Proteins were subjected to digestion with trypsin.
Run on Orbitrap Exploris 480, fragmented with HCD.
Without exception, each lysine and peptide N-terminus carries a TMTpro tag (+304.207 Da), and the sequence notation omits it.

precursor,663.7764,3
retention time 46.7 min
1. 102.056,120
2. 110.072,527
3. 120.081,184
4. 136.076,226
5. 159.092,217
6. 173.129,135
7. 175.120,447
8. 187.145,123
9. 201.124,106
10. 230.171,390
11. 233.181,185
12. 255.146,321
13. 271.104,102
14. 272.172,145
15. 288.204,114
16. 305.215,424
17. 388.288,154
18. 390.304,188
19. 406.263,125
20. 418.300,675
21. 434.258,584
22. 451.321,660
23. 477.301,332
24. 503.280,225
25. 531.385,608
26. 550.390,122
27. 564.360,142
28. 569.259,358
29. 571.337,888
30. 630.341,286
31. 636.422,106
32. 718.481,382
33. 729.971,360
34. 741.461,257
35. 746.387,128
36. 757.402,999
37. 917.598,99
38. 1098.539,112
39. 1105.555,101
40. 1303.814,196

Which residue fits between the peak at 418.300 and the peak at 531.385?
The interval measures 113.085 and matches leucine or isoleucine (L/I), residue mass 113.084.

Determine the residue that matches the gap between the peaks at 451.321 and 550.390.
The residue mass of valine (V) is 99.068, which matches the gap of 99.069.

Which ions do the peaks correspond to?
y1 451.32
y2 550.39
y4 718.48
y8 2+ 729.97
b1 418.30
b2 531.39
b6 2+ 636.42
a1 390.30
int. PPKN 741.46
tag ion 305.22

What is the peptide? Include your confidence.
LLPPKNPAVK, 0.99

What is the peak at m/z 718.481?
Ion: y4. m/z: 718.481. Corresponds to the last 4 residues (PAVK), charge 1+.

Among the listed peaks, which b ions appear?
b1, b2 and b6.

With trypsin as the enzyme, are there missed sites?
Cleavage was missed after K5, for a total of 1.

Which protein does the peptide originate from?
Copine-3 (Cpne3, Q8BT60), residues 524 to 533.